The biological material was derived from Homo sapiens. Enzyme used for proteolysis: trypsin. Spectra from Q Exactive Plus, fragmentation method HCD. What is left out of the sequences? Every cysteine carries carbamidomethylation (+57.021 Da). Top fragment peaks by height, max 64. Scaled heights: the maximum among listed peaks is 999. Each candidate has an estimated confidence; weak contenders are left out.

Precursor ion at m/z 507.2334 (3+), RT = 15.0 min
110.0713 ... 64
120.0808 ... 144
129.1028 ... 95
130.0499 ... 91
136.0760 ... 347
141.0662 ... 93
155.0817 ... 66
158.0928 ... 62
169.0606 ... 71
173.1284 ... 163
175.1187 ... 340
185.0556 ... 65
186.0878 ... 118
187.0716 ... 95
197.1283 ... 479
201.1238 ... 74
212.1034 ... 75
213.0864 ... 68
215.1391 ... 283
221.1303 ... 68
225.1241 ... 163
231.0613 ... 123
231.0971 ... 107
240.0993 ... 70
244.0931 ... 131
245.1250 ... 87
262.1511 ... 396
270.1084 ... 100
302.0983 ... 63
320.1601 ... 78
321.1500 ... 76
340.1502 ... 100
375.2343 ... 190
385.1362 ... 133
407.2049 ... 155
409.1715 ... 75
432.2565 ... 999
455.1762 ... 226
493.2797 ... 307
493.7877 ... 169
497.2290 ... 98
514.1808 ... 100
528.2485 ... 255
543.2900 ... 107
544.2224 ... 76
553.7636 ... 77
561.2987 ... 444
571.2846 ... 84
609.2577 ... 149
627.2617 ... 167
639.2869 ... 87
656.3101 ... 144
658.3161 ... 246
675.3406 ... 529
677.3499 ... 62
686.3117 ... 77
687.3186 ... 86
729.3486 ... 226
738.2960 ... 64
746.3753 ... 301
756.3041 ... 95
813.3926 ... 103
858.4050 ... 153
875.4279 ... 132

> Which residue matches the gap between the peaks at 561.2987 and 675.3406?
That is a gap of 114.0419, so it matches asparagine (N) (residue mass 114.0429).

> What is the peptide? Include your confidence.
ELDDATEANEGLSR (prob. 99%)

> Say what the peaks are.
432.2565 y4, 675.3406 y6, 561.2987 y5, 262.1511 y2, 175.1187 y1, 746.3753 y7, 215.1391 a2, 658.3161 y6-NH3, 455.1762 b4-H2O, 729.3486 y7-NH3, 375.2343 y3, 627.2617 b6-H2O, 225.1241 b2-H2O, 173.1284 LS-CO internal, 875.4279 y8, 244.0931 NE internal, 231.0613 DD internal, 186.0878 AN internal, 231.0971 TE internal, 543.2900 y5-H2O, 340.1502 b3-H2O, 187.0716 DA internal, 756.3041 b7-H2O, 639.2869 y12²⁺, 245.1250 y2-NH3, 687.3186 y13-NH3²⁺, 544.2224 b5, 201.1238 LS internal, 213.0864 TE-H2O internal, 302.0983 DDA internal, 158.0928 y1-NH3

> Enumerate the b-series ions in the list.
b5.